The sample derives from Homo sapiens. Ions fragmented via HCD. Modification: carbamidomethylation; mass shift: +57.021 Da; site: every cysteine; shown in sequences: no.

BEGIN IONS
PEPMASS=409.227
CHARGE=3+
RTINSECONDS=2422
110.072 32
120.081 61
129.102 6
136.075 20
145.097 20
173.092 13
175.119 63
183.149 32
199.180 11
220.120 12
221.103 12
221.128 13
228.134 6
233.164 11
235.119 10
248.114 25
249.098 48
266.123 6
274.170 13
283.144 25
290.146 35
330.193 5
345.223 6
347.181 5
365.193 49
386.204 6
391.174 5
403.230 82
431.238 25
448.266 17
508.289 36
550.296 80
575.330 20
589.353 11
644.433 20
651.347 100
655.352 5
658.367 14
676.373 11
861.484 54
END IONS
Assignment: VQHPITFLDR
Match probability: 0.99
Elemental formula: C56H88N16O15
Monoisotopic mass: 1224.6615 Da
Share of listed intensity explained: 62%
Protein: Lipopolysaccharide-induced tumor necrosis factor-alpha factor (LITAF, Q99732)
Taxon: Homo sapiens
Residues the ladder does not order: V1-Q2, P4-I5
Assignments: imm(H) (110.072), imm(F) (120.081), y1+ (175.119), b2+ (228.134), int. HP (235.119), int. QH (266.123), y2+ (290.146), b3-H2O+ (347.181), b3+ (365.193), y3-NH3+ (386.204), y3+ (403.230), y4+ (550.296), b5+ (575.330), y5+ (651.347), b6-H2O+ (658.367), b6+ (676.373), y7+ (861.484)